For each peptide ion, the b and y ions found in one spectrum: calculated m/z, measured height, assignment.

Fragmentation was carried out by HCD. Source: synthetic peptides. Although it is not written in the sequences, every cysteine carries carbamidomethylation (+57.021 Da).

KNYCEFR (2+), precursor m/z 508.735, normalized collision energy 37
175.119 24 y_1
243.145 6 b_2
322.187 47 y_2
406.208 2 b_3
451.230 12 y_3
611.261 33 y_4
695.282 1 b_5
774.324 64 y_5
888.367 100 y_6

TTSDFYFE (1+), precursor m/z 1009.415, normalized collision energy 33
148.060 5 y_1
203.103 72 b_2
295.129 74 y_2
405.162 100 b_4
458.192 10 y_3
552.230 37 b_5
715.293 17 b_6

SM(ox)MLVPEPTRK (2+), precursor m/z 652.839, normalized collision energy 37
147.113 4 y_1
235.075 67 b_2
364.208 2 y_6²⁺
366.115 59 b_3
479.199 12 b_4
501.314 28 y_4
630.357 2 y_5
727.410 100 y_6
826.478 27 y_7
939.562 13 y_8
1070.603 16 y_9

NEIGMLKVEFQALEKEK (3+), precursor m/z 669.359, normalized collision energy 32
147.113 31 y_1
244.093 100 b_2
276.155 7 y_2
323.692 3 y_5²⁺
357.177 28 b_3
359.211 2 y_6²⁺
404.250 16 y_3
414.198 3 b_4
496.774 3 y_8²⁺
533.293 15 y_4
545.239 2 b_5
561.295 9 y_9²⁺
581.302 2 b_10²⁺
610.830 7 y_10²⁺
646.377 17 y_5
674.877 21 y_11²⁺
717.414 28 y_6
731.419 19 y_12²⁺
786.418 2 b_7
796.939 10 y_13²⁺
825.450 92 y_14²⁺
845.473 33 y_7
865.961 1 b_15²⁺
881.992 63 y_15²⁺
885.486 2 b_8
946.514 5 y_16²⁺
992.541 24 y_8
1014.529 5 b_9
1121.584 22 y_9
1220.652 23 y_10
1348.747 9 y_11

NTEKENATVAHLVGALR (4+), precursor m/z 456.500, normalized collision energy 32
175.119 18 y_1
216.098 8 b_2
288.203 4 y_2
345.140 1 b_3
346.214 2 y_10³⁺
359.240 8 y_3
383.240 52 y_7²⁺
416.262 89 y_4
418.759 37 y_8²⁺
468.293 32 y_9²⁺
473.235 1 b_4
493.619 11 y_14³⁺
515.330 100 y_5
518.817 42 y_10²⁺
536.634 2 y_15³⁺
554.335 10 y_11²⁺
570.316 4 y_16³⁺
602.278 2 b_5
611.357 9 y_12²⁺
628.414 71 y_6
675.878 11 y_13²⁺
716.321 3 b_6
739.926 5 y_14²⁺
765.473 20 y_7
836.510 21 y_8
935.578 3 y_9
1036.626 2 y_10

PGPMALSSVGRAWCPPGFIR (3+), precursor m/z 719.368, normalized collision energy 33
155.081 27 b_2
175.119 22 y_1
252.134 13 b_3
288.203 10 y_2
343.703 3 y_6²⁺
383.175 7 b_4
454.212 18 b_5
567.296 3 b_6
589.346 3 y_5
658.838 10 y_11²⁺
686.398 26 y_6
708.372 9 y_12²⁺
751.888 24 y_13²⁺
795.404 87 y_14²⁺
846.429 10 y_7
851.946 87 y_15²⁺
887.464 100 y_16²⁺
952.985 50 y_17²⁺
1001.511 28 y_18²⁺
1030.022 70 y_19²⁺
1032.508 3 y_8
1103.546 7 y_9

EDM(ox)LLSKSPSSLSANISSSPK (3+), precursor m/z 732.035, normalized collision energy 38
147.113 24 y_1
244.166 100 y_2
245.077 14 b_2
331.198 36 y_3
392.112 56 b_3
418.230 24 y_4
505.196 12 b_4
505.262 72 y_5
618.346 24 y_6
705.312 4 b_6
732.389 62 y_7
745.396 4 y_15²⁺
803.426 42 y_8
845.455 4 y_17²⁺
890.458 84 y_9
920.439 8 b_8
1003.542 14 y_10
1090.574 12 y_11
1104.524 2 b_10
1177.606 8 y_12
1191.556 2 b_11
1274.659 22 y_13
1361.691 6 y_14

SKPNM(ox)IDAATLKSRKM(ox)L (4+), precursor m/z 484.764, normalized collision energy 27
132.102 3 y_1
216.134 19 b_2
287.636 23 b_5²⁺
344.178 2 b_6²⁺
378.894 3 y_10³⁺
389.734 2 y_6²⁺
401.692 2 b_7²⁺
417.236 3 y_11³⁺
427.230 9 b_4
446.276 3 y_7²⁺
454.931 1 y_12³⁺
496.800 12 y_8²⁺
503.942 2 y_13³⁺
532.318 18 y_9²⁺
553.307 12 b_15³⁺
567.837 41 y_10²⁺
574.308 37 y_15³⁺
617.006 4 y_16³⁺
625.350 100 y_11²⁺
650.365 7 y_5
681.892 31 y_12²⁺
687.358 2 b_13²⁺
755.410 2 y_13²⁺
778.460 5 y_6
802.376 2 b_7
812.431 3 y_14²⁺
891.544 2 y_7

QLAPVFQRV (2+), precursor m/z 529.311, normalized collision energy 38
118.086 2 y_1
242.150 24 b_2
274.187 5 y_2
313.187 14 b_3
373.221 12 y_6²⁺
402.246 10 y_3
470.772 5 b_8²⁺
549.314 60 y_4
648.383 30 y_5
745.436 100 y_6
816.473 57 y_7
929.557 6 y_8

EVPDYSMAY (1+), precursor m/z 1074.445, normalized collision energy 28
182.081 1 y_1
229.118 5 b_2
253.118 6 y_2
384.159 4 y_3
441.198 2 b_4
471.191 3 y_4
604.261 11 b_5
634.254 5 y_5
691.293 12 b_6
822.334 8 b_7
846.334 100 y_7
893.371 17 b_8
945.402 1 y_8

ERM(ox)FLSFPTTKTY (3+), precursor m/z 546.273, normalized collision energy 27
182.081 4 y_1
283.129 2 y_2
347.173 5 b_5²⁺
355.690 100 y_6²⁺
390.689 7 b_6²⁺
411.224 4 y_3
429.224 9 y_7²⁺
433.186 1 b_3
464.223 4 b_7²⁺
512.271 6 y_4
580.255 9 b_4
613.319 11 y_5
693.339 10 b_5
710.372 60 y_6
728.369 1 b_12²⁺
780.371 24 b_6
857.440 3 y_7
927.439 22 b_7
944.472 4 y_8

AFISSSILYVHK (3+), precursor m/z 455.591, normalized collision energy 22
147.113 3 y_1
192.124 3 y_3²⁺
219.113 27 b_2
284.172 3 y_2
330.197 2 y_5²⁺
332.197 2 b_3
383.240 3 y_3
430.255 3 y_7²⁺
473.771 11 y_8²⁺
517.287 46 y_9²⁺
546.303 10 y_4
573.830 100 y_10²⁺
647.364 10 y_11²⁺
659.388 12 y_5
772.472 3 y_6
859.504 4 y_7
946.536 8 y_8
1033.568 9 y_9

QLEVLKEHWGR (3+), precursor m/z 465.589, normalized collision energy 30
175.119 16 y_1
232.140 20 y_2
242.150 5 b_2
278.143 36 y_4²⁺
342.664 10 y_5²⁺
406.712 52 y_6²⁺
418.220 72 y_3
463.254 100 y_7²⁺
512.788 56 y_8²⁺
555.279 64 y_4
577.309 76 y_9²⁺
633.851 11 y_10²⁺
684.321 75 y_5
812.416 34 y_6
925.500 13 y_7

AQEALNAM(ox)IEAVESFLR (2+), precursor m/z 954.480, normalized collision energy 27
175.119 12 y_1
200.103 57 b_2
288.203 10 y_2
329.146 53 b_3
400.183 55 b_4
435.271 10 y_3
513.267 26 b_5
522.303 30 y_4
627.310 12 b_6
641.329 2 y_11²⁺
651.346 52 y_5
698.347 24 b_7
750.414 30 y_6
754.893 6 y_13²⁺
790.411 4 y_14²⁺
821.452 42 y_7
845.382 10 b_8
854.932 6 y_15²⁺
918.962 2 y_16²⁺
950.494 72 y_8
958.466 7 b_9
1063.578 55 y_9
1087.509 4 b_10
1158.546 4 b_11
1210.614 70 y_10
1257.614 5 b_12
1281.651 59 y_11
1386.657 1 b_13
1395.694 100 y_12
1508.778 34 y_13
1579.815 17 y_14
1708.857 9 y_15